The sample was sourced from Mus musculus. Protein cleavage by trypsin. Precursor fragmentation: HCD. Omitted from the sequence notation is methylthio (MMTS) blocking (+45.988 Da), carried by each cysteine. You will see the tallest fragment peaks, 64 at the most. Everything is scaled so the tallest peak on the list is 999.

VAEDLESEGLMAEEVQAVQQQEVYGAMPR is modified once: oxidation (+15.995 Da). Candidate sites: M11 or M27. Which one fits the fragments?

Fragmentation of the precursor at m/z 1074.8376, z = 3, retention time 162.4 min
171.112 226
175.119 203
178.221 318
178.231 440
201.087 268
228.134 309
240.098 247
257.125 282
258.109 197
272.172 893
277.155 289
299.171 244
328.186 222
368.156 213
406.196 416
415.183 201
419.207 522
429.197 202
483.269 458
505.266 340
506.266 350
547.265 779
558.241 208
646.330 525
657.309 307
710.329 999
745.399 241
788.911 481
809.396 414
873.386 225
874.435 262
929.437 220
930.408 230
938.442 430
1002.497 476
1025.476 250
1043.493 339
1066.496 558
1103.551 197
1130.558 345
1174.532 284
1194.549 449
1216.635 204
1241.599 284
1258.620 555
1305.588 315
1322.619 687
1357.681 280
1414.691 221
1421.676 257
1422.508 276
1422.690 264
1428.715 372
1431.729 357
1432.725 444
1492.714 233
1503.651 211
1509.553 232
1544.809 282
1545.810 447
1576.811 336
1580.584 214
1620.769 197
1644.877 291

M27 is the modified position, so the peptide reads VAEDLESEGLMAEEVQAVQQQEVYGAM(+15.99)PR. A fit to y5 at 547.265, y6 at 710.329 and y11 at 1322.619 is obtained with M27 and not with M11.

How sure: very strong
Fragment matches:
171.112,b2
175.119,y1
201.087,int(AE)
228.134,int(VQ)
240.098,int(QE-18)
257.125,int(QQ)
258.109,int(QE)
272.172,y2
299.171,int(VQA)
415.183,b4
419.207,y3
429.197,int(AEDL)
483.269,y5-64
547.265,y5
646.330,y6-64
657.309,b6
710.329,y6
745.399,y7-64
809.396,y7
873.386,b8
930.408,b9
938.442,y8
1002.497,y9-64
1025.476,b10-18
1043.493,b10
1066.496,y9
1130.558,y10-64
1174.532,b11
1194.549,y10
1258.620,y11-64
1305.588,y11-17
1322.619,y11
1357.681,y12-64
1421.676,y12
1422.690,y12 isotope
1428.715,y13-64
1492.714,y13
1503.651,b14
1620.769,y14